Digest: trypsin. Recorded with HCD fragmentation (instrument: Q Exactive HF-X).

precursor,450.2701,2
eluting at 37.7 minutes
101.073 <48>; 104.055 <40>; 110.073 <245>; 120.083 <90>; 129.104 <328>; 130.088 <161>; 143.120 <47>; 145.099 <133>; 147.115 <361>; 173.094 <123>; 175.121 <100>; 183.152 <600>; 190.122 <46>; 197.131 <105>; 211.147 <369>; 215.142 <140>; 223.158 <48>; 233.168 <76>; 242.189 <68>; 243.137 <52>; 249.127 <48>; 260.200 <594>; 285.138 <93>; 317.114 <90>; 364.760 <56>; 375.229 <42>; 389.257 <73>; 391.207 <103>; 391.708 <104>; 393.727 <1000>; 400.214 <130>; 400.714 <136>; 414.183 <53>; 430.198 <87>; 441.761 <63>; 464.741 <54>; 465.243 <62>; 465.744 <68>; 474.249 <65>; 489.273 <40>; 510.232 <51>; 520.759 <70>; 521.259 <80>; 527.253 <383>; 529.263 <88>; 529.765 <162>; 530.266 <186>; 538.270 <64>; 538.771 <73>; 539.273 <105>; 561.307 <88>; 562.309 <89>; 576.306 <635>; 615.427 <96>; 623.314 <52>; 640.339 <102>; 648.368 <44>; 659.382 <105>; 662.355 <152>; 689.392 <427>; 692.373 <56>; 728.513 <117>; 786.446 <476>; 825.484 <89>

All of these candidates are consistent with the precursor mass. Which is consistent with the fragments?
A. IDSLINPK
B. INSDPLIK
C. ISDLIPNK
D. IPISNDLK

Candidate D, IPISNDLK. Counting the matched b and y ions gives 3 for A, 7 for B, 3 for C and 10 for D.

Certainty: 0.99
Ions assigned: y1-H2O 129.10, y1-NH3 130.09, y1 147.12, a2 183.15, b2 211.15, y2-H2O 242.19, y2 260.20, internal SND 317.11, y3 375.23, y7 2+ 393.73, internal ISND 430.20, precursor-NH3 2+ 441.76, y4 489.27, internal PISND 527.25, y5 576.31, b6-NH3 623.31, b6 640.34, y6 689.39, y7 786.45